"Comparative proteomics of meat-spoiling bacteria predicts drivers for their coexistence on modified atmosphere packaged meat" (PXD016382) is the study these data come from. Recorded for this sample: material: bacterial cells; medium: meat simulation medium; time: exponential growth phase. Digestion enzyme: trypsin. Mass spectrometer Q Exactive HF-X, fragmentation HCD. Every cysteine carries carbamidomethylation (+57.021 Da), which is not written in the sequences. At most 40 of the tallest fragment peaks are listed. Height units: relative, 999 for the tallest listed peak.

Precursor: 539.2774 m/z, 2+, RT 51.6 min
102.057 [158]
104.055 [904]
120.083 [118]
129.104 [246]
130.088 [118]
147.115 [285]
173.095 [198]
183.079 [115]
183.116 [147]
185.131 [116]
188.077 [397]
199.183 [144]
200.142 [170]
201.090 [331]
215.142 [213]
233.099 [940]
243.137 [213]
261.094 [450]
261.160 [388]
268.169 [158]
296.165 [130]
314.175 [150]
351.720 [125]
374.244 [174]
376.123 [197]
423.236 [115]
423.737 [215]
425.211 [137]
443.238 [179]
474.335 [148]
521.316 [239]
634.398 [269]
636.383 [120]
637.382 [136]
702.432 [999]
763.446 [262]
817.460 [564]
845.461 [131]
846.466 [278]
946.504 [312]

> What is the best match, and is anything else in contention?
MEDPMTLIK
ID confidence: secure, 99%

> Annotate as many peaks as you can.
102.057 is imm(E), 104.055 is imm(M), 129.104 is y1-H2O, 130.088 is y1-NH3, 147.115 is y1, 215.142 is int(TL), 233.099 is a2, 261.094 is b2, 351.720 is y6^2, 376.123 is b3, 443.238 is int(PMTL), 474.335 is y4, 702.432 is y6, 817.460 is y7, 946.504 is y8
Likely also present: EAIELFINK [z=2] - 201.090 is b2, 261.160 is y2, 314.175 is b3, 374.244 is y3, 521.316 is y4, 634.398 is y5, 763.446 is y6